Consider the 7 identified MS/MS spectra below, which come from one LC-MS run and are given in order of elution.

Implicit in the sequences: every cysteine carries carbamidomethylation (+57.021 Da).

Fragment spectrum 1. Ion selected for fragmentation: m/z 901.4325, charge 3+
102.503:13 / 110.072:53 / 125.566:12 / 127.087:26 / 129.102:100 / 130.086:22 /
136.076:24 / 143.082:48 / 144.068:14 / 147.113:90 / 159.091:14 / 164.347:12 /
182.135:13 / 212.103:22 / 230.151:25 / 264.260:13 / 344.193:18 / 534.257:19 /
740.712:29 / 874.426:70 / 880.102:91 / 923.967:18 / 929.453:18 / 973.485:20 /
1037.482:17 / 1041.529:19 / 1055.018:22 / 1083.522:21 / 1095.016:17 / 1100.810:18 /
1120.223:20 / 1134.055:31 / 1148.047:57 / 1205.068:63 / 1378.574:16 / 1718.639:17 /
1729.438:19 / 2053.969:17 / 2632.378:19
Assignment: SMAENRHLQYERFIVAYGENM[Oxidation]K
ID confidence: very likely, 90%
Formula: C117H180N34O36S2 | Explained intensity: 50% | Taxon: Mus musculus
Fragment assignments:
102.503:13 <n/a> / 110.072:53 <H immonium> / 125.566:12 <n/a> / 127.087:26 <n/a> / 129.102:100 <y1-H2O> / 130.086:22 <y1-NH3> /
136.076:24 <Y immonium> / 143.082:48 <n/a> / 144.068:14 <n/a> / 147.113:90 <y1> / 159.091:14 <n/a> / 164.347:12 <n/a> /
182.135:13 <n/a> / 212.103:22 <n/a> / 230.151:25 <y2-CH4SO> / 264.260:13 <n/a> / 344.193:18 <y3-CH4SO> / 534.257:19 <b9++> /
740.712:29 <n/a> / 874.426:70 <n/a> / 880.102:91 <n/a> / 923.967:18 <n/a> / 929.453:18 <b15-NH3++> / 973.485:20 <b16++> /
1037.482:17 <n/a> / 1041.529:19 <n/a> / 1055.018:22 <b17++> / 1083.522:21 <b18++> / 1095.016:17 <n/a> / 1100.810:18 <n/a> /
1120.223:20 <n/a> / 1134.055:31 <y18-NH3++> / 1148.047:57 <b19++> / 1205.068:63 <b20++> / 1378.574:16 <n/a> / 1718.639:17 <n/a> /
1729.438:19 <n/a> / 2053.969:17 <n/a> / 2632.378:19 <n/a>

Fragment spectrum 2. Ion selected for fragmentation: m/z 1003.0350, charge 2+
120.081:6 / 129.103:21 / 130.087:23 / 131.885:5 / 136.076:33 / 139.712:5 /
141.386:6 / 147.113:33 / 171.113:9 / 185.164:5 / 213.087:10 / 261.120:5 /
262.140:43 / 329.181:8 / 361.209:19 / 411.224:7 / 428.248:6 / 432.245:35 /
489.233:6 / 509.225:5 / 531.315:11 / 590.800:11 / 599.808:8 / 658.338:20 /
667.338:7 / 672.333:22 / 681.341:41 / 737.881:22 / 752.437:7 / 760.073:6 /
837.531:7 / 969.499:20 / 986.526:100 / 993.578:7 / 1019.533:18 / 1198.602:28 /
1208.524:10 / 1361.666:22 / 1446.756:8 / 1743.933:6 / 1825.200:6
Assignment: QSIVLRSSDPDYLVAVDK
ID confidence: near certain, 99%
Formula: C88H145N23O30 | Explained intensity: 83%
Fragment assignments:
120.081:6 <n/a> / 129.103:21 <y1-H2O> / 130.087:23 <y1-NH3> / 131.885:5 <n/a> / 136.076:33 <Y immonium> / 139.712:5 <n/a> /
141.386:6 <n/a> / 147.113:33 <y1> / 171.113:9 <int. VA> / 185.164:5 <n/a> / 213.087:10 <int. DP> / 261.120:5 <n/a> /
262.140:43 <y2> / 329.181:8 <b3> / 361.209:19 <y3> / 411.224:7 <b4-NH3> / 428.248:6 <b4> / 432.245:35 <y4> /
489.233:6 <int. PDYL> / 509.225:5 <n/a> / 531.315:11 <y5> / 590.800:11 <b11-H2O++> / 599.808:8 <b11++> / 658.338:20 <n/a> /
667.338:7 <n/a> / 672.333:22 <b12-H2O++> / 681.341:41 <b12++> / 737.881:22 <b13++> / 752.437:7 <n/a> / 760.073:6 <n/a> /
837.531:7 <n/a> / 969.499:20 <b9-NH3> / 986.526:100 <b9> / 993.578:7 <n/a> / 1019.533:18 <y9> / 1198.602:28 <b11> /
1208.524:10 <n/a> / 1361.666:22 <b12> / 1446.756:8 <n/a> / 1743.933:6 <b16> / 1825.200:6 <n/a>

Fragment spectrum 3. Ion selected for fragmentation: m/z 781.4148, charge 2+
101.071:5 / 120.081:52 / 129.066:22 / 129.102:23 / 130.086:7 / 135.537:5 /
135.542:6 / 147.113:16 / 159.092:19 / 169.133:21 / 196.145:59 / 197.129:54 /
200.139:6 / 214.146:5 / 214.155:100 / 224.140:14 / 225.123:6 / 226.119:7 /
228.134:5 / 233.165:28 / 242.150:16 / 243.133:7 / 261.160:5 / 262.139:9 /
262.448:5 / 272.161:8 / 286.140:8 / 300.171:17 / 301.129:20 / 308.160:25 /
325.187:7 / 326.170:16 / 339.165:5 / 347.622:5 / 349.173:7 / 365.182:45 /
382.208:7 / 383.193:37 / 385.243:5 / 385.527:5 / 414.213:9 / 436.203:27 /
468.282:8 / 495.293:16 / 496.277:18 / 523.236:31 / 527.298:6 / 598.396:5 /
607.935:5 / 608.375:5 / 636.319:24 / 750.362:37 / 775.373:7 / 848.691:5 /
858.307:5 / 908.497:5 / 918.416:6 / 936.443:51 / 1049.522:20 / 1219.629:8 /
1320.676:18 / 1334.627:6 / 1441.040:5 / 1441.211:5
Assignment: QITGLLWNLSSSDK
ID confidence: near certain, 99%
Formula: C69H112N18O23 | Explained intensity: 60% | Taxon: Mus musculus
Fragment assignments:
101.071:5 <a1> / 120.081:52 <n/a> / 129.066:22 <n/a> / 129.102:23 <y1-H2O> / 130.086:7 <y1-NH3> / 135.537:5 <n/a> /
135.542:6 <n/a> / 147.113:16 <y1> / 159.092:19 <W immonium> / 169.133:21 <n/a> / 196.145:59 <n/a> / 197.129:54 <n/a> /
200.139:6 <int. NL-CO> / 214.146:5 <n/a> / 214.155:100 <a2> / 224.140:14 <b2-H2O> / 225.123:6 <b2-NH3> / 226.119:7 <n/a> /
228.134:5 <int. NL> / 233.165:28 <n/a> / 242.150:16 <b2> / 243.133:7 <n/a> / 261.160:5 <n/a> / 262.139:9 <y2> /
262.448:5 <n/a> / 272.161:8 <int. ITG> / 286.140:8 <n/a> / 300.171:17 <int. LW> / 301.129:20 <int. WN> / 308.160:25 <n/a> /
325.187:7 <b3-H2O> / 326.170:16 <b3-NH3> / 339.165:5 <n/a> / 347.622:5 <n/a> / 349.173:7 <y3> / 365.182:45 <n/a> /
382.208:7 <b4-H2O> / 383.193:37 <b4-NH3> / 385.243:5 <int. ITGL> / 385.527:5 <n/a> / 414.213:9 <int. LWN> / 436.203:27 <y4> /
468.282:8 <n/a> / 495.293:16 <b5-H2O> / 496.277:18 <b5-NH3> / 523.236:31 <y5> / 527.298:6 <int. LLWN> / 598.396:5 <n/a> /
607.935:5 <n/a> / 608.375:5 <b6-H2O> / 636.319:24 <y6> / 750.362:37 <y7> / 775.373:7 <n/a> / 848.691:5 <n/a> /
858.307:5 <n/a> / 908.497:5 <b8-H2O> / 918.416:6 <n/a> / 936.443:51 <y8> / 1049.522:20 <y9> / 1219.629:8 <y11> /
1320.676:18 <y12> / 1334.627:6 <n/a> / 1441.040:5 <n/a> / 1441.211:5 <n/a>

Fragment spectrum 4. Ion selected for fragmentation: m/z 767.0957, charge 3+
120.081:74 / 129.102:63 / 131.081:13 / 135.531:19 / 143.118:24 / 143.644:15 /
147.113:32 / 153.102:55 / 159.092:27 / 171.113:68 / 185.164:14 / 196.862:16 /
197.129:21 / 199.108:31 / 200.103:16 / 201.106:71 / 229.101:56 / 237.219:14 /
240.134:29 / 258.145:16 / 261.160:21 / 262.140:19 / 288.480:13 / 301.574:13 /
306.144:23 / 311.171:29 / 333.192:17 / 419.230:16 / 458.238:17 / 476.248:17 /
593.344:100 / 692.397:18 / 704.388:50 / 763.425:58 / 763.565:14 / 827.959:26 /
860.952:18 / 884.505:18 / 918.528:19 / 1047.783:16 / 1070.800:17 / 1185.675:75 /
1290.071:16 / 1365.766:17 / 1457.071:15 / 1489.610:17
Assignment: GISAFLVPMPTPGLTLGKKEDK
ID confidence: very likely, 90%
Formula: C105H175N25O30S | Explained intensity: 71% | Taxon: Mus musculus
Fragment assignments:
120.081:74 <F immonium> / 129.102:63 <y1-H2O> / 131.081:13 <n/a> / 135.531:19 <n/a> / 143.118:24 <a2> / 143.644:15 <n/a> /
147.113:32 <y1> / 153.102:55 <b2-H2O> / 159.092:27 <n/a> / 171.113:68 <b2> / 185.164:14 <n/a> / 196.862:16 <n/a> /
197.129:21 <int. VP> / 199.108:31 <int. PT> / 200.103:16 <n/a> / 201.106:71 <int. PM-CO> / 229.101:56 <int. PM> / 237.219:14 <n/a> /
240.134:29 <b3-H2O> / 258.145:16 <b3> / 261.160:21 <int. FL> / 262.140:19 <y2> / 288.480:13 <n/a> / 301.574:13 <n/a> /
306.144:23 <int. SAF> / 311.171:29 <b4-H2O> / 333.192:17 <n/a> / 419.230:16 <int. ISAF> / 458.238:17 <b5-H2O> / 476.248:17 <b5> /
593.344:100 <y11++> / 692.397:18 <y13++> / 704.388:50 <y6> / 763.425:58 <n/a> / 763.565:14 <n/a> / 827.959:26 <n/a> /
860.952:18 <n/a> / 884.505:18 <n/a> / 918.528:19 <y8> / 1047.783:16 <n/a> / 1070.800:17 <n/a> / 1185.675:75 <y11> /
1290.071:16 <n/a> / 1365.766:17 <y13-H2O> / 1457.071:15 <n/a> / 1489.610:17 <n/a>

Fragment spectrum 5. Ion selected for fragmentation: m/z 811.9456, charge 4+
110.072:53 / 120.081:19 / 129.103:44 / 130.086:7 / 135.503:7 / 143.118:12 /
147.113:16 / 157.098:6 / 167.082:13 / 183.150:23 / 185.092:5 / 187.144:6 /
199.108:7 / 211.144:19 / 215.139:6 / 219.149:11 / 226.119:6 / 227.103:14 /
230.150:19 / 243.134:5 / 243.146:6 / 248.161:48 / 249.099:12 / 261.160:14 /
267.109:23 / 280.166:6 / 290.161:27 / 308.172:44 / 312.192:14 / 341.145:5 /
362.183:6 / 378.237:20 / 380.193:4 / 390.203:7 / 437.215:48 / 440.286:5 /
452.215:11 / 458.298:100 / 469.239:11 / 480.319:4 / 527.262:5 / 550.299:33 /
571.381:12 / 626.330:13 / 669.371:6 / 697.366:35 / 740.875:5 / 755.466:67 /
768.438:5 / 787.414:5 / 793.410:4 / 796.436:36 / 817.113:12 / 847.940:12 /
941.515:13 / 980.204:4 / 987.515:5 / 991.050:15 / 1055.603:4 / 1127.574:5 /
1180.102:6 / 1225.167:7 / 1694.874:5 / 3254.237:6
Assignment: GIHELFVPENKVDQIRAEAETLPSLPITK
ID confidence: very likely, 90%
Formula: C146H238N38O45 | Explained intensity: 89% | Taxon: Mus musculus
Fragment assignments:
110.072:53 <H immonium> / 120.081:19 <F immonium> / 129.103:44 <y1-H2O> / 130.086:7 <y1-NH3> / 135.503:7 <n/a> / 143.118:12 <a2> /
147.113:16 <y1> / 157.098:6 <int. PS-CO> / 167.082:13 <int. PS-H2O> / 183.150:23 <int. LP-CO> / 185.092:5 <int. PS> / 187.144:6 <int. TL-CO> /
199.108:7 <int. PE-CO> / 211.144:19 <int. LP> / 215.139:6 <int. TL> / 219.149:11 <n/a> / 226.119:6 <n/a> / 227.103:14 <int. PE> /
230.150:19 <y2-H2O> / 243.134:5 <int. EL> / 243.146:6 <int. NK> / 248.161:48 <y2> / 249.099:12 <int. HE-H2O> / 261.160:14 <int. LF> /
267.109:23 <int. HE> / 280.166:6 <n/a> / 290.161:27 <b3-H2O> / 308.172:44 <b3> / 312.192:14 <int. TLP> / 341.145:5 <int. PEN> /
362.183:6 <int. IHE-H2O> / 378.237:20 <y7++> / 380.193:4 <int. IHE> / 390.203:7 <int. ELF> / 437.215:48 <b4> / 440.286:5 <y4-H2O> /
452.215:11 <n/a> / 458.298:100 <y4> / 469.239:11 <int. PENK> / 480.319:4 <n/a> / 527.262:5 <int. HELF> / 550.299:33 <b5> /
571.381:12 <y5> / 626.330:13 <n/a> / 669.371:6 <a6> / 697.366:35 <b6> / 740.875:5 <n/a> / 755.466:67 <y7> /
768.438:5 <a7> / 787.414:5 <n/a> / 793.410:4 <n/a> / 796.436:36 <b7> / 817.113:12 <y22+++> / 847.940:12 <n/a> /
941.515:13 <y17++> / 980.204:4 <n/a> / 987.515:5 <n/a> / 991.050:15 <y18++> / 1055.603:4 <n/a> / 1127.574:5 <n/a> /
1180.102:6 <b21-H2O++> / 1225.167:7 <y22++> / 1694.874:5 <n/a> / 3254.237:6 <n/a>

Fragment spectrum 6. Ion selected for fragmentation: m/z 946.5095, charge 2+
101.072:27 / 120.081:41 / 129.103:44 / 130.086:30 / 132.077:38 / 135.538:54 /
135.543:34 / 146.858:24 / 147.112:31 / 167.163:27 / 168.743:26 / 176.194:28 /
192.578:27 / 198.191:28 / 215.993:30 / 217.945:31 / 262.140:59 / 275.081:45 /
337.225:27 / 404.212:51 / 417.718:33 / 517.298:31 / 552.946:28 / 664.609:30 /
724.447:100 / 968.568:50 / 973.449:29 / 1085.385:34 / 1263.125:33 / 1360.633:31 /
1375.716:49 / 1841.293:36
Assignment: QVRILNPFFMEIAADK
ID confidence: very likely, 90%
Formula: C87H138N22O23S | Explained intensity: 43% | Taxon: Mus musculus
Fragment assignments:
101.072:27 <a1> / 120.081:41 <F immonium> / 129.103:44 <y1-H2O> / 130.086:30 <y1-NH3> / 132.077:38 <n/a> / 135.538:54 <n/a> /
135.543:34 <n/a> / 146.858:24 <n/a> / 147.112:31 <y1> / 167.163:27 <n/a> / 168.743:26 <n/a> / 176.194:28 <n/a> /
192.578:27 <n/a> / 198.191:28 <n/a> / 215.993:30 <n/a> / 217.945:31 <n/a> / 262.140:59 <y2> / 275.081:45 <n/a> /
337.225:27 <n/a> / 404.212:51 <y4> / 417.718:33 <n/a> / 517.298:31 <y5> / 552.946:28 <n/a> / 664.609:30 <n/a> /
724.447:100 <b6> / 968.568:50 <b8> / 973.449:29 <n/a> / 1085.385:34 <n/a> / 1263.125:33 <n/a> / 1360.633:31 <n/a> /
1375.716:49 <b11> / 1841.293:36 <n/a>

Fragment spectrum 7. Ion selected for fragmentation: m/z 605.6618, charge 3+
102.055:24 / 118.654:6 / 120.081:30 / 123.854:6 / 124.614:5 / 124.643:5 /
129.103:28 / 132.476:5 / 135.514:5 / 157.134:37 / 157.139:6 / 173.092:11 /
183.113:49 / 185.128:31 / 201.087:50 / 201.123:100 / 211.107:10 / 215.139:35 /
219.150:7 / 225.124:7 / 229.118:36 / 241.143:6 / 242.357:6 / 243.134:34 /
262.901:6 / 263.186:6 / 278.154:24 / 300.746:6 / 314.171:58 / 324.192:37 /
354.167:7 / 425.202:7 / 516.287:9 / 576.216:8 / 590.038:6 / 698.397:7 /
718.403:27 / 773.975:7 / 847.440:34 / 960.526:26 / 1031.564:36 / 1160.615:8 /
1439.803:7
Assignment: EVLAELEALEGRVQKM
ID confidence: very likely, 90%
Formula: C78H135N21O26S | Explained intensity: 73% | Taxon: Mus musculus
Fragment assignments:
102.055:24 <a1> / 118.654:6 <n/a> / 120.081:30 <n/a> / 123.854:6 <n/a> / 124.614:5 <n/a> / 124.643:5 <n/a> /
129.103:28 <n/a> / 132.476:5 <n/a> / 135.514:5 <n/a> / 157.134:37 <int. LA-CO> / 157.139:6 <n/a> / 173.092:11 <int. AE-CO> /
183.113:49 <n/a> / 185.128:31 <int. LA> / 201.087:50 <int. AE> / 201.123:100 <a2> / 211.107:10 <b2-H2O> / 215.139:35 <int. EL-CO> /
219.150:7 <n/a> / 225.124:7 <int. EL-H2O> / 229.118:36 <b2> / 241.143:6 <n/a> / 242.357:6 <n/a> / 243.134:34 <int. EL> /
262.901:6 <n/a> / 263.186:6 <n/a> / 278.154:24 <y2> / 300.746:6 <n/a> / 314.171:58 <int. LAE> / 324.192:37 <b3-H2O> /
354.167:7 <n/a> / 425.202:7 <n/a> / 516.287:9 <y9++> / 576.216:8 <n/a> / 590.038:6 <n/a> / 698.397:7 <n/a> /
718.403:27 <y6> / 773.975:7 <n/a> / 847.440:34 <y7> / 960.526:26 <y8> / 1031.564:36 <y9> / 1160.615:8 <y10> /
1439.803:7 <n/a>

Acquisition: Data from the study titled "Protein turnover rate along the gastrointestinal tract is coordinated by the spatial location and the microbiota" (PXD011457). Taxonomy: Mus musculus. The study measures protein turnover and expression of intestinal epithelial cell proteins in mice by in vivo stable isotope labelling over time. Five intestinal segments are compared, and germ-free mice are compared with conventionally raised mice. Conditions of this sample: fraction: SAX fraction pH 3. The protease here was trypsin. The peptide ions were fragmented by HCD.